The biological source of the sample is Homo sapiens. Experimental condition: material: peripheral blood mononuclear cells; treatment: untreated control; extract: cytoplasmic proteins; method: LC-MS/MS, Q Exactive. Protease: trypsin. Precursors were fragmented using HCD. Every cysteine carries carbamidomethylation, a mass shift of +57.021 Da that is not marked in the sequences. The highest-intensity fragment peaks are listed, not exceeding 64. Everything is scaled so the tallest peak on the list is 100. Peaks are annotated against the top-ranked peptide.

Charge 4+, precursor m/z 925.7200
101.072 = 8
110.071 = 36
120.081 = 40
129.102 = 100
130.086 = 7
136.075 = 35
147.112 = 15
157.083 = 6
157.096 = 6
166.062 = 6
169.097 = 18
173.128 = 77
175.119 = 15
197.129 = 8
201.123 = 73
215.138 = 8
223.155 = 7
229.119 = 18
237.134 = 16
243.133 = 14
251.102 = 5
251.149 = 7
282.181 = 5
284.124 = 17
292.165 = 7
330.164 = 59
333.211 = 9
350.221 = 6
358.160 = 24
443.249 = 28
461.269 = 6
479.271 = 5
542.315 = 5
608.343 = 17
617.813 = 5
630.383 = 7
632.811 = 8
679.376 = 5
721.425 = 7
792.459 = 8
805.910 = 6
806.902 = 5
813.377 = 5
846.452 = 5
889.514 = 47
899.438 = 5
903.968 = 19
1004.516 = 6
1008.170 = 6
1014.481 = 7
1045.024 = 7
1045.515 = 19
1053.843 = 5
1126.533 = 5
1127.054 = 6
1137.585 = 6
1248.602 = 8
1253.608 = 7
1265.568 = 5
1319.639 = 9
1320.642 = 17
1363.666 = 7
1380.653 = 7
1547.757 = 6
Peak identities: 147.11 (y1 +K); 333.21 (y3 +SV); 461.27 (y4 +Q); 608.34 (y5 +F); 721.43 (y6 +L); 889.51 (y8 +PA); 1248.60 (y11 +DED); 1319.64 (y12 +A); 805.91 (y14^2 +YK); 201.12 (b2 +TV); 330.16 (b3 +E); 443.25 (b4 +I); 542.32 (b5 +V); 679.38 (b6 +H); 792.46 (b7 +I); 903.97 (b16^2); 1045.52 (b19^2 +PAD); 1127.05 (b20^2 +Y); 899.44 (b24^3); 129.10 (y1-H2O); 130.09 (y1-NH3); 173.13 (a2); 169.10 (int PA); 215.14 (int EI-CO); 223.16 (int HI-CO); 229.12 (int VE); 237.13 (int VH); 243.13 (int EI); 251.15 (int HI); 282.18 (int PAL); 284.12 (int PAD); 292.17 (int YK); 350.22 (int IVH); 358.16 (int Q(+0.98)VE); 101.07 (Imm-Q); 110.07 (Imm-H); 120.08 (Imm-F); 136.08 (Imm-Y)
Ranked matches:
1. TVEIVHIDIADRSQ(+0.98)VEPADYKADEDPALFQSVK 65%
2. TVEIVHIDIADRSQVEPADYKADEDPALFQSVK isolated at M+1 30%
The extra dalton could be deamidation or an isotope peak.
Organism: Homo sapiens; Observed mass: 3698.851 Da